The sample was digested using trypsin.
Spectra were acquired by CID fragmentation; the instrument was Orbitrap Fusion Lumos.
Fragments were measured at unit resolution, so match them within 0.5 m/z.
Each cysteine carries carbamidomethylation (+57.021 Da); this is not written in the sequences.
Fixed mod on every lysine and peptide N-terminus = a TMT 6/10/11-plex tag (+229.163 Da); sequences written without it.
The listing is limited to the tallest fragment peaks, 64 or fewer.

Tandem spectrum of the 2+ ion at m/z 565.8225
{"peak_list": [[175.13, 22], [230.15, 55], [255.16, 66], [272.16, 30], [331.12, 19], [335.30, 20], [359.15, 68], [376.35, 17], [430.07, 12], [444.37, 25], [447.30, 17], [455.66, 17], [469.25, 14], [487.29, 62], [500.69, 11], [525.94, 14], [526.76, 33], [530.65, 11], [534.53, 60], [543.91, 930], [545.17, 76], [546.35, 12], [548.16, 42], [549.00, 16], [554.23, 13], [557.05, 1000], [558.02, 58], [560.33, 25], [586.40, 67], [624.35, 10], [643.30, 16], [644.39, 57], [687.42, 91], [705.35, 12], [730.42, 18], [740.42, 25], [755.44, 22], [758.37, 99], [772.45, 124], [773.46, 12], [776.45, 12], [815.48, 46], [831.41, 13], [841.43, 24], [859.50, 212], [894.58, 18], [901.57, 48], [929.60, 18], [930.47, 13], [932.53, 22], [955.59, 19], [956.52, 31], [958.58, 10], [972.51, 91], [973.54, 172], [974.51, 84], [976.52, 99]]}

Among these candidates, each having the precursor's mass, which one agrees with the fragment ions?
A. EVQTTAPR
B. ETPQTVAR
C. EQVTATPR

C - EQVTATPR.

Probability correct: 0.99
Fragment matches: 557.05 precursor-H2O++, 859.50 b6+, 772.45 y7+, 758.37 b5+, 687.42 b4+, 359.15 b1+, 586.40 b3+, 255.16 y2-NH3+, 487.29 b2+, 644.39 y6+, 956.52 b7+, 272.16 y2+, 444.37 y4+, 740.42 b5-H2O+, 841.43 b6-H2O+, 755.44 y7-NH3+, 175.13 y1+, 773.46 y7+ isotope